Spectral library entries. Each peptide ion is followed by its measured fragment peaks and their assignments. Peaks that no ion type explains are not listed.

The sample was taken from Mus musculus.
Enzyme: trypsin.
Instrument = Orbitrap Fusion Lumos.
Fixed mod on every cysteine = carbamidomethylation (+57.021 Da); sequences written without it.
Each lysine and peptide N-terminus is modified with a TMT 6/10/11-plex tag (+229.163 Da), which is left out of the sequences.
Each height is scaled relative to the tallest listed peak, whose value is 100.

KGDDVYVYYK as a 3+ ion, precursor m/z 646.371
{136.075, 11} [imm Y], {230.170, 18} [intact tag], {235.143, 4} [internal VY-CO],
{263.138, 2} [internal VY], {294.217, 2} [b1++], {376.275, 16} [y1],
{539.338, 22} [y2], {587.429, 2} [b1], {702.402, 30} [y3],
{759.475, 14} [b3], {781.425, 1} [b9++], {801.470, 14} [y4],
{874.502, 100} [b4], {964.534, 7} [y5], {973.571, 26} [b5],
{1063.601, 6} [y6], {1108.638, 23} [a6], {1136.635, 37} [b6],
{1178.628, 2} [y7], {1235.702, 19} [b7], {1370.775, 1} [a8],
{1398.766, 5} [b8]
Assignment confidence: 0.99

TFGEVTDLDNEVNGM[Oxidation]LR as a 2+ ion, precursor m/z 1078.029
{175.119, 11} [y1], {230.170, 100} [intact tag], {271.176, 6} [y2-NH3],
{303.223, 18} [a1], {331.217, 31} [b1], {428.262, 4} [y4-CH4SO],
{450.291, 9} [a2], {478.285, 11} [b2], {535.307, 14} [b3],
{542.303, 5} [y5-CH4SO], {636.355, 15} [a4], {641.372, 17} [y6-CH4SO],
{664.350, 37} [b4], {735.422, 4} [a5], {763.419, 12} [b5],
{864.466, 8} [b6], {884.457, 52} [y8-CH4SO], {961.483, 4} [b7-H2O],
{979.491, 43} [b7], {1046.030, 98} [precursor-CH4SO++], {1092.576, 8} [b8],
{1112.567, 30} [y10-CH4SO], {1207.603, 23} [b9], {1227.596, 9} [y11-CH4SO],
{1321.647, 7} [b10], {1328.638, 9} [y12-CH4SO], {1427.711, 8} [y13-CH4SO],
{1450.694, 10} [b11], {1549.751, 5} [b12], {1613.782, 5} [y15-CH4SO],
{1760.842, 9} [y16-CH4SO]
Assignment confidence: 0.99

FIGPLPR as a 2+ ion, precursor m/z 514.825
{112.087, 8} [imm R-NH3], {120.081, 4} [imm F], {158.092, 9} [y1-NH3],
{175.118, 28} [y1], {230.170, 60} [intact tag], {255.144, 90} [y2-NH3],
{268.165, 6} [internal IGP], {272.171, 22} [y2], {349.243, 26} [a1],
{377.238, 53} [b1], {462.327, 13} [a2], {482.308, 9} [y4],
{490.322, 39} [b2], {505.820, 4} [precursor-H2O++], {522.302, 18} [y5-NH3],
{539.329, 28} [y5], {547.343, 100} [b3], {635.387, 5} [y6-NH3],
{644.395, 13} [b4], {652.412, 26} [y6], {729.485, 53} [a5],
{757.480, 51} [b5]
Assignment confidence: 0.99

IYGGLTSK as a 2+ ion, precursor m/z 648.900
{136.076, 2} [imm Y], {230.170, 100} [intact tag], {278.113, 4} [internal YGG],
{315.259, 35} [a1], {343.254, 35} [b1], {376.276, 16} [y1],
{463.307, 15} [y2], {478.322, 3} [a2], {506.317, 13} [b2],
{563.339, 7} [b3], {564.356, 16} [y3], {592.365, 3} [a4],
{620.361, 16} [b4], {639.895, 2} [precursor-H2O++], {677.440, 5} [y4],
{705.450, 8} [a5], {733.445, 10} [b5], {773.476, 2} [y6-H2O],
{791.482, 23} [y6], {806.494, 2} [a6], {834.492, 8} [b6],
{903.517, 2} [b7-H2O], {921.522, 4} [b7], {954.546, 40} [y7]
Assignment confidence: 0.99